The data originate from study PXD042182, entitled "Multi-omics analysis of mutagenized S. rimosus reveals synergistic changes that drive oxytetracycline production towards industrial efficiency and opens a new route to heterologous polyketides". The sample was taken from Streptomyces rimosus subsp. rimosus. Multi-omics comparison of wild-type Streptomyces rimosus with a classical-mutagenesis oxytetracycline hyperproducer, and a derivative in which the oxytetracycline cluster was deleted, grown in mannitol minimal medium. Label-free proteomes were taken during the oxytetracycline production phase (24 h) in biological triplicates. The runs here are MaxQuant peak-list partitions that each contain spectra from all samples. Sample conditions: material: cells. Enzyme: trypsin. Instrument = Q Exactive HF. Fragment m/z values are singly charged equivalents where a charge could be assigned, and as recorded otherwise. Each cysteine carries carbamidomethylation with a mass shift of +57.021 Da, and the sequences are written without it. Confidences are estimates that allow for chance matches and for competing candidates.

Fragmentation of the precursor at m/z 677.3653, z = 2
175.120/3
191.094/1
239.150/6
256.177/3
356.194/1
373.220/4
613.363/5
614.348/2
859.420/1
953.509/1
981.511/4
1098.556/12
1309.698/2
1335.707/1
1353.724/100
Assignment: VRPAAGAGTAEPTR
Conf.: 90%
Lower-ranked matches: n/a
Elemental formula: C56H96N20O19 | Precursor mass error: -0.0 ppm | Bonds covered: 4 of 13 | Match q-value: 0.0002 | Observed mass: 1352.716 Da
What each peak is: 175.120 y1, 239.150 b2-17, 256.177 b2, 356.194 y3-17, 373.220 y3, 859.420 y9, 981.511 b11, 1098.556 y12, 1353.724 precursor